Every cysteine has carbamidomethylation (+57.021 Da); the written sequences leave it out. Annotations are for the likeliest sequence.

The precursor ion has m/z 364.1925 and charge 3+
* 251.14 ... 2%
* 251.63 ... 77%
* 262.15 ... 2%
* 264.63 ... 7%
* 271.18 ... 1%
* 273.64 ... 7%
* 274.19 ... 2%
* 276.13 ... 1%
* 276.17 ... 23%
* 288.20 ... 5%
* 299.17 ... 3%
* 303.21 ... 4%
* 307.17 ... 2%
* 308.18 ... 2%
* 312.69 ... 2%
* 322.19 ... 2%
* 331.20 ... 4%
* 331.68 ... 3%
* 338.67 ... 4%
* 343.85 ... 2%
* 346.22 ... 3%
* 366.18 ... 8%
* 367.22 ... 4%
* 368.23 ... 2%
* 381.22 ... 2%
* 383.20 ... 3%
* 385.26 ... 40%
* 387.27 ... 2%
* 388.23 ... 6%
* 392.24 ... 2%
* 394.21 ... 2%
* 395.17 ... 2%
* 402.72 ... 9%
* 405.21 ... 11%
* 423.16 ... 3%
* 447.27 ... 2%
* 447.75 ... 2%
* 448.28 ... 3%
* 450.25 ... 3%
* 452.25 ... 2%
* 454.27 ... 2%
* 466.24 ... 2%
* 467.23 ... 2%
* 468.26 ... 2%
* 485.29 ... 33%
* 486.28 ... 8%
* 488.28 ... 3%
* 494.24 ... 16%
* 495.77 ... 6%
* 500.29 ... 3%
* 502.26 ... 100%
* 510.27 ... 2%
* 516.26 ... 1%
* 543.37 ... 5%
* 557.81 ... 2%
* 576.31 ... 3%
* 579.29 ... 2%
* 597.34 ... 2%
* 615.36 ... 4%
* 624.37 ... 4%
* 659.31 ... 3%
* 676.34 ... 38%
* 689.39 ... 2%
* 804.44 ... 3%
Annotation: y_2 = 288.20; y_3 = 385.26; y_4 = 500.29; y_5 = 597.34; y_5(2+) = 299.17; b_3 = 366.18; b_4 = 494.24; y_2-NH3 = 271.18; y_3-NH3 = 368.23; a_4 = 466.24
Peptide candidates:
* VHEQPDPLR, probability 98%
Chemical formula: C47H75N15O15
Calculated mass: 1089.5567 Da
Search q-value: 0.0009
Precursor neutral mass: 1089.556 Da
Stretches of unproven order: V1-E3, L8-R9

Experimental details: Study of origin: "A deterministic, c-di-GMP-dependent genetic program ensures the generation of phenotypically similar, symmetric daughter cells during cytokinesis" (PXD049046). Sample origin: Myxococcus xanthus. Cells with biotin 100 µM and cephalexin 35 µg/ml for 4 h; RIPA lysis, streptavidin bead enrichment, on-bead trypsin digest, C18 desalting; nanoLC C18 40 min gradient, Orbitrap Exploris 480, data-dependent acquisition. Experimental condition: material: cells; treatment: biotin 100 µM and cephalexin 35 µg/ml; time: 4 h; medium: 1% CTT liquid medium; extract: streptavidin enrichment of biotinylated proteins, on-bead tryptic digest. The peptides result from digestion with trypsin. Acquisition details: instrument Orbitrap Exploris 480, fragmentation HCD.